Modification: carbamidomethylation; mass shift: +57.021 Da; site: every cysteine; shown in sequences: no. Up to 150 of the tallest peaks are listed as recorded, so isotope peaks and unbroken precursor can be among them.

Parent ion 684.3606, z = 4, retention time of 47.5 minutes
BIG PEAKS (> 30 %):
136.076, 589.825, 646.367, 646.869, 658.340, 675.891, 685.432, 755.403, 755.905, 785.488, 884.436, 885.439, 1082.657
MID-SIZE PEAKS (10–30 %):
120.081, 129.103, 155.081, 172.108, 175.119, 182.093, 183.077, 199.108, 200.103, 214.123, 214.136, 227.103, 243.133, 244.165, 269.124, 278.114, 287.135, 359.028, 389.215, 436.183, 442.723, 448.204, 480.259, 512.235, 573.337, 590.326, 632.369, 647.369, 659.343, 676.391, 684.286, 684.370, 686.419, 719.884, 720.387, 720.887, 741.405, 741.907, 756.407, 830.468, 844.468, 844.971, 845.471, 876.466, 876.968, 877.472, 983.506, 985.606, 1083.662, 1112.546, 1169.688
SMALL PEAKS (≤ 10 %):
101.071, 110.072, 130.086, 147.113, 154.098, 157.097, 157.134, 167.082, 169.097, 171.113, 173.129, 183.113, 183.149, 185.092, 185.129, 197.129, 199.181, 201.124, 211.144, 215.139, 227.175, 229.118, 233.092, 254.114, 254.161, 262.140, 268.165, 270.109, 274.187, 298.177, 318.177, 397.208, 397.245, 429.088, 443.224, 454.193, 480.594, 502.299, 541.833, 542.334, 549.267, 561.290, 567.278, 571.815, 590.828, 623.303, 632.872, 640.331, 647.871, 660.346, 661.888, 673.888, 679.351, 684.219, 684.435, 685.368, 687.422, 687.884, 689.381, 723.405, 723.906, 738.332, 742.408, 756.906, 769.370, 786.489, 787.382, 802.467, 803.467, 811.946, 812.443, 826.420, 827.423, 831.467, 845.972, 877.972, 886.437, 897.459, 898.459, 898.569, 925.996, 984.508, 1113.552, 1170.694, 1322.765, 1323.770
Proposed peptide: PRPPRPEPPPGLM[Oxidation]ALEVPEPLGEDK
Assignment confidence: high, 99%
Could also be: -
Modifications: oxidation on M13
Theoretical neutral mass: 2733.4160 Da
Backbone bonds with an ion: 15 of 24
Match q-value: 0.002
Observed mass: 2733.413 Da
Annotation: 129.10 (y1-H2O) | 130.09 (y1-NH3) | 147.11 (y1) | 254.16 (b2) | 262.14 (y2) | 268.17 (int(PGL)) | 397.21 (int(EPLG)) | 442.72 (y8++) | 443.22 (y8++ iso1) | 448.20 (y4) | 480.26 (b13+++) | 480.59 (b13+++ iso1) | 512.24 (int(PLGED)) | 561.29 (y5) | 589.83 (b11++) | 590.33 (b11++ iso1) | 590.83 (b11++ iso2) | 623.30 (int(PEPLGE)) | 640.33 (y6-H2O) | 646.37 (b12++) | 646.87 (b12++ iso1) | 647.37 (b12++ iso2) | 647.87 (b12++ iso3) | 658.34 (y6) | 659.34 (y6 iso1) | 660.35 (y6 iso2) | 719.88 (b13++) | 720.39 (b13++ iso1) | 720.89 (b13++ iso2) | 755.40 (b14++) | 755.91 (b14++ iso1) | 756.41 (b14++ iso2) | 756.91 (b14++ iso3) | 769.37 (y7-H2O) | 787.38 (y7) | 802.47 (a7) | 803.47 (a7 iso1) | 811.95 (b15++) | 812.44 (b15++ iso1) | 830.47 (b7) | 831.47 (b7 iso1) | 876.47 (b16++) | 876.97 (b16++ iso1) | 877.47 (b16++ iso2) | 877.97 (b16++ iso3) | 884.44 (y8) | 885.44 (y8 iso1) | 886.44 (y8 iso2) | 926.00 (b17++) | 983.51 (y9) | 984.51 (y9 iso1) | 1112.55 (y10) | 1113.55 (y10 iso1)

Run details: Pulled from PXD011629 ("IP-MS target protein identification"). Recorded for this sample: material: SDS-PAGE gel band of immunoprecipitate; treatment: immunoprecipitation with monoclonal antibody; extract: antibody pull-down, in-gel digest. The proteins were cleaved with trypsin. Fragmentation method: HCD.